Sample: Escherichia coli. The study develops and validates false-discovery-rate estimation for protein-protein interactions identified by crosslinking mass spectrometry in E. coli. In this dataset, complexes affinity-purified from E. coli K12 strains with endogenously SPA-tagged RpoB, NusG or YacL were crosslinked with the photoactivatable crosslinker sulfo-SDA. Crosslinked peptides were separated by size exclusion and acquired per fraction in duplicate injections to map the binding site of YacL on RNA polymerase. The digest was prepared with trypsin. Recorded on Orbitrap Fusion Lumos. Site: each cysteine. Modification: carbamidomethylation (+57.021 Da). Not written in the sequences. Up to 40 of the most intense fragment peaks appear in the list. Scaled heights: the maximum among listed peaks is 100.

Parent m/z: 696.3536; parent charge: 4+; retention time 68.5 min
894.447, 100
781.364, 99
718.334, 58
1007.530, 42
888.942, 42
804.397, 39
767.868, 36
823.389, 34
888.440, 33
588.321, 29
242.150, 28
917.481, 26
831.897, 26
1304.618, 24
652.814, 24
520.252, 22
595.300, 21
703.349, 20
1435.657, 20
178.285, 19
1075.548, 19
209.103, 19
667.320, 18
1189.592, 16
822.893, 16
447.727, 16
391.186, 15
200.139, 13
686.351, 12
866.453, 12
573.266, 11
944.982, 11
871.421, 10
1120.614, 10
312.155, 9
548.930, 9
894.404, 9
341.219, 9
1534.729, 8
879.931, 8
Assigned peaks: 588.321 y5; 703.349 y6 +D; 804.397 y7 +T; 917.481 y8 +L; 1075.548 y10 +GT; 1189.592 y11 +N; 595.300 y11^2; 1304.618 y12 +D; 652.814 y12^2; 1435.657 y13 +M; 718.334 y13^2; 1534.729 y14 +V; 767.868 y14^2; 831.897 y15^2 +Q; 888.440 y16^2 +L; 944.982 y17^2 +L; 209.103 b2 +AH; 520.252 b5 +PDV; 667.320 b6 +F; 781.364 b7 +N; 391.186 b7^2; 894.447 b8 +I; 447.727 b8^2; 1007.530 b9 +L; 1120.614 b10 +L; 822.893 y15-H2O^2; 823.389 y15-NH3^2; 879.931 y16-NH3^2; 866.453 a8; 242.150 LQ internal; 312.155 PDV internal; 341.219 NIL internal; 573.266 PDVFN internal; 686.351 PDVFNI internal; 888.942 y16^2 13C
Likeliest peptide: AHPDVFNILLQVMDNGTLTDNNGRK
Confidence: 99%
PTMs: none; Formula: C119H192N36O39S; Calculated monoisotopic mass: 2781.3868 Da; Error: -0.5 ppm; Intensity explained: 94%; Cleavages seen: 16 of 24; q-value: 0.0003; Protein: ATP-dependent Clp protease ATP-binding subunit ClpA (clpA, P0ABI1); Residues: 569-593